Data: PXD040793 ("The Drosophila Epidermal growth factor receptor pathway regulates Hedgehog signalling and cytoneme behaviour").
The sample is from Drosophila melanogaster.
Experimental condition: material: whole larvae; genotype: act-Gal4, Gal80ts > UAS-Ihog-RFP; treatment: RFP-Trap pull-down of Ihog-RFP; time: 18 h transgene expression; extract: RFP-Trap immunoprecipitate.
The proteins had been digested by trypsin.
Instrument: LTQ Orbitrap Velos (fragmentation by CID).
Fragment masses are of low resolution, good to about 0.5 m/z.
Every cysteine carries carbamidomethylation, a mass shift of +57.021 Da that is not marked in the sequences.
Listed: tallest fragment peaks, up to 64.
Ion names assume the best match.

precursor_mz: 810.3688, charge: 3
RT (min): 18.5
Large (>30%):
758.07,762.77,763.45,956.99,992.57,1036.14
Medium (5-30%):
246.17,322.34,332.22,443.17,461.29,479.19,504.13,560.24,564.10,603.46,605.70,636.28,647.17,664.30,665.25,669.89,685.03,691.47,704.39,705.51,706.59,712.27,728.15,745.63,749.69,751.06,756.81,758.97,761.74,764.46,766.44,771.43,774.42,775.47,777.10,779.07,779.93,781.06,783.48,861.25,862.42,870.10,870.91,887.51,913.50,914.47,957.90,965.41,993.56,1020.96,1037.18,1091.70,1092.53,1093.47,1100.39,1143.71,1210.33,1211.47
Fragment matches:
246.17,y2
560.24,y6
861.25,y9
1210.33,y12
605.70,y12^2
669.89,y13^2
705.51,y14^2
762.77,y15^2
870.10,y17^2
913.50,y18^2
956.99,y19^2
992.57,y20^2
1036.14,y21^2
1100.39,y22^2
1092.53,b23^2
774.42,b9-18
887.51,b10-18
691.47,b8 or y21^3
1091.70,y22-18^2 or b12
775.47,b9-18 M+1
862.42,y9 M+1
1211.47,y12 M+1
Candidates, best first:
  AASQ[+0.9840]SASSTIDAKPHDGEDAAGDAR | 80%
  AASQSASSTIDAKPHDGEDAAGDAR at M+1 | 10%
Measured neutral mass: 2428.085 Da